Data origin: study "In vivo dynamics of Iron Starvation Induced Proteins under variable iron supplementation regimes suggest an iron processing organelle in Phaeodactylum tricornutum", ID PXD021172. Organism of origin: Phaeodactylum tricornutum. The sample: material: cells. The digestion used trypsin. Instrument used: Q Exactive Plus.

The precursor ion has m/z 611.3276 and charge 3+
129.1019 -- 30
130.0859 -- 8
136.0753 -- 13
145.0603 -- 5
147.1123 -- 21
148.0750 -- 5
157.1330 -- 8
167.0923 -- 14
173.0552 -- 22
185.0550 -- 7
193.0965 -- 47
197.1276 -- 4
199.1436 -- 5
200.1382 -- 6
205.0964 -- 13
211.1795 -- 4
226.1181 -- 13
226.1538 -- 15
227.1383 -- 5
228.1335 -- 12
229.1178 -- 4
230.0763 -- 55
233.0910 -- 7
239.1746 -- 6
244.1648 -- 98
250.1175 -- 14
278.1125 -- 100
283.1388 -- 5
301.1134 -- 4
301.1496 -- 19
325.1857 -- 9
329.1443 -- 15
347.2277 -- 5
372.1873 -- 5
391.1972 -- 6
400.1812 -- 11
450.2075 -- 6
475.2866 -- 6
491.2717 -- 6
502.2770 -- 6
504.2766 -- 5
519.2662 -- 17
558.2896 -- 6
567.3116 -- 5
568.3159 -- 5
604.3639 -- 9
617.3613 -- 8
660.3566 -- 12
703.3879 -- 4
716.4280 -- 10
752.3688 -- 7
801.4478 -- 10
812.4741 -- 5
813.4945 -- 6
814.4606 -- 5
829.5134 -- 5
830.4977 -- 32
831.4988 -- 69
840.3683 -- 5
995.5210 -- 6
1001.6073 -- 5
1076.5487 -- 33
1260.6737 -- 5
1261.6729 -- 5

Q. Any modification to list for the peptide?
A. Yes, report carbamidomethylation on H10.

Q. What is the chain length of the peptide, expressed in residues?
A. Number of residues: 17.

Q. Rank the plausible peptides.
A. DGGVAIPQVH[Carbamidomethyl]PVVFDPK
Est. probability: 85%
Other contenders: n/a

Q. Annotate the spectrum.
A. y1-H2O 129.10; y1-NH3 130.09; a2 145.06; y1 147.11; b2 173.06; y2-H2O 226.15; y2-NH3 227.14; int GVA 228.13; b3 230.08; y2 244.16; a4 301.15; int PQV 325.19; b4 329.14; a5 372.19; b5 400.18; int PQVH[Carbamidomethyl] 519.27; int PVVFD 558.29; y11++ 660.36; y7 801.45; y8 995.52

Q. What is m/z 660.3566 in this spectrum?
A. The annotation at m/z 660.3566 is y11++, which stands for the last 11 residues (PQVHPVVFDPK), charge 2+.

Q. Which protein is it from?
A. Carbonic anhydrase (ptca2, Q5W8G5), residues 223 to 239.

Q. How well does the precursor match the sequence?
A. Calculated m/z 611.3282 implies an error of -1.0 ppm.

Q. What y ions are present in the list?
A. y1, y2, y7, y8 and y11.